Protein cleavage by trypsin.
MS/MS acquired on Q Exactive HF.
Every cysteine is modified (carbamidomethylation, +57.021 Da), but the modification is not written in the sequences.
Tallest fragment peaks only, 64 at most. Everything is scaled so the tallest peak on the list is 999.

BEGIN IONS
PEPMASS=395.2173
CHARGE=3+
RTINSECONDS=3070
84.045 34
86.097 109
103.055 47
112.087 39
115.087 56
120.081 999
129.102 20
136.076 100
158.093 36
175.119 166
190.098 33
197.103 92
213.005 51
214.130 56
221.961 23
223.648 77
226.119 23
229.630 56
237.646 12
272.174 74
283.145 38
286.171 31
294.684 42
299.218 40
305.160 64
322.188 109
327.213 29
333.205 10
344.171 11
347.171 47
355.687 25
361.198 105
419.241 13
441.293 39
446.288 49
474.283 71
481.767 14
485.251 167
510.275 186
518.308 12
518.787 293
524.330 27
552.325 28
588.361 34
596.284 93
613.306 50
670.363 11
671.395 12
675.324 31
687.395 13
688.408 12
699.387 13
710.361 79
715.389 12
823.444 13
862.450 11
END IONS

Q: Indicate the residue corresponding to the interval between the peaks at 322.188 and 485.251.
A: The residue matching the gap of 163.063 is tyrosine (Y), residue mass 163.063.

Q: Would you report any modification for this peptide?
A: No, there is none to report.

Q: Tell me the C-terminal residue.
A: R (arginine).

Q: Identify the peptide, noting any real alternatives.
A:
  FGRLPQYFR (near certain)

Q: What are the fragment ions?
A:
y1: 175.119
y2: 322.188
y3: 485.251
y4: 613.306
y5: 710.361
y5++: 355.687
y6: 823.444
y8++: 518.787
b3: 361.198
b4: 474.283
b4++: 237.646
b5++: 286.171
b6: 699.387
b7: 862.450
y1-NH3: 158.093
y2-NH3: 305.160
y4-NH3: 596.284
y5-NH3++: 347.171
y7-NH3++: 481.767
y8-NH3++: 510.275
b3-NH3: 344.171
a3: 333.205
a4: 446.288
a6: 671.395
internal-GR: 214.130
internal-PQ: 226.119
internal-GRL: 327.213
Imm-Q-NH3: 84.045
Imm-L/I: 86.097
Imm-R-NH3: 112.087
Imm-F: 120.081
Imm-Y: 136.076

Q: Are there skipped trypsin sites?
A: Missed cleavages: 1; C-terminal to R3.

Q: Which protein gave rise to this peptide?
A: Maltase (DPMN_083432, A0A9D3Y8W0), residues 461 to 469.

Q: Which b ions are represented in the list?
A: b3, b4, b5, b6 and b7.

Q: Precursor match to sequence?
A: Using the theoretical m/z of 395.2172, one obtains an error of +0.2 ppm.